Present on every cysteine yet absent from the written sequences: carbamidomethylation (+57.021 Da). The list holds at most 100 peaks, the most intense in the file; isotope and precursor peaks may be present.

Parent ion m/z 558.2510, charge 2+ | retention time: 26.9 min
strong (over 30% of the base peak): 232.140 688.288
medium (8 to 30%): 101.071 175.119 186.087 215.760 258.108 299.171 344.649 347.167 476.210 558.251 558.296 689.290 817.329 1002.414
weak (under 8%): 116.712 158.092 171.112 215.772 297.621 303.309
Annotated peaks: 175.119 y1+; 232.140 y2+; 347.167 y3+; 476.210 y4+; 688.288 y6+; 344.649 y6++; 817.329 y7+; 1002.414 y9+; 171.112 b2+; 299.171 b3+; 158.092 y1-NH3+; 558.251 precursor++; 186.087 int. GQ; 258.108 int. QE; 101.071 Imm-Q; 689.290 y6+ 13C
Rank 1: LGQEPDEDGR, probability 99%
PTMs: none | Elemental formula: C44H70N14O20 | Theoretical neutral mass: 1114.4891 Da | Precursor error: -1.5 ppm | Explained intensity: 86% | Cleavages seen: 8 of 9 | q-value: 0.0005 | Protein's organism: Stylophora pistillata | Measured neutral mass: 1114.487 Da | Order not fixed by the main ion series: P5-D6

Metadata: Digested with trypsin. Spectrometer: Q Exactive HF.